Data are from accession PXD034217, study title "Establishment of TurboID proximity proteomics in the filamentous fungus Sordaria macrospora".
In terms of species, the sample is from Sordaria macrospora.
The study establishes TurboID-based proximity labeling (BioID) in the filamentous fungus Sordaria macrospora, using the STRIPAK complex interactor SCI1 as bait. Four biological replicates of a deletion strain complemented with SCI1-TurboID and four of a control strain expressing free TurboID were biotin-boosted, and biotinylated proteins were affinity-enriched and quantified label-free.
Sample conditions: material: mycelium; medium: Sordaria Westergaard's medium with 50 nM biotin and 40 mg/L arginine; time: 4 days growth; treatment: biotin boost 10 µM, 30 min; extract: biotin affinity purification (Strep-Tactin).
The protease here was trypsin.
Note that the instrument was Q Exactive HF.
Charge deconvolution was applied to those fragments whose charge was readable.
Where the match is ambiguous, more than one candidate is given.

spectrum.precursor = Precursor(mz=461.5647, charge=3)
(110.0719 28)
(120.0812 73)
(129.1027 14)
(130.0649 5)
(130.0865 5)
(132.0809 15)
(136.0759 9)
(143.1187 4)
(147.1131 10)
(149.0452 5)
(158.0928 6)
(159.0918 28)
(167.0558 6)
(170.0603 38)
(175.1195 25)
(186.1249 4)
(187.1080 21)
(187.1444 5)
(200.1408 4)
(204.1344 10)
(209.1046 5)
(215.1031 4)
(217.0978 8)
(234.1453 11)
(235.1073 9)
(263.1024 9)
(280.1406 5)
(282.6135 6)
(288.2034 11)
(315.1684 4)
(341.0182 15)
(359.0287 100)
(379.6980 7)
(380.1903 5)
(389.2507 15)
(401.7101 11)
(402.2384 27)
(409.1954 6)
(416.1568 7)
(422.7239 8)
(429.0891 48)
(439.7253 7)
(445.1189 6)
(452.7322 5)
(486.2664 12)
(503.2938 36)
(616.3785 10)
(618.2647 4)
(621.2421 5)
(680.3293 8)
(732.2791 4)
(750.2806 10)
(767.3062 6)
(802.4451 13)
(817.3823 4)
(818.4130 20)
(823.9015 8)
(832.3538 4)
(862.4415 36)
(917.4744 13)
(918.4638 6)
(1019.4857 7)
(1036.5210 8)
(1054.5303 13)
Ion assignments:
* 175.1195 = y1 +R
* 288.2034 = y2 +L
* 389.2507 = y3 +T
* 503.2938 = y4 +N
* 616.3785 = y5 +I
* 802.4451 = y7 +GE
* 917.4744 = y8 +N(deam)
* 1054.5303 = y9 +H
* 767.3062 = b7
* 158.0928 = y1-NH3
* 186.1249 = y3-H2O²⁺
* 486.2664 = y4-NH3
* 1036.5210 = y9-H2O
* 282.6135 = b5-NH3²⁺
* 621.2421 = b6-NH3
* 750.2806 = b7-NH3
* 280.1406 = int AAH
* 110.0719 = imm H
* 159.0918 = imm W
Best match: WAAHN(deam)GEINTLR - secure
Modified residues: deamidation on N5 | Formula: C60H91N19O19 | Calculated mass: 1381.6739 Da | Share of listed intensity explained: 29% | Bond coverage: 8 of 11 | From protein: Glutamate synthase [NADH] (SMACR_02431, A0A8S8ZNE8) | Residues: 293-304 | Organism: Sordaria macrospora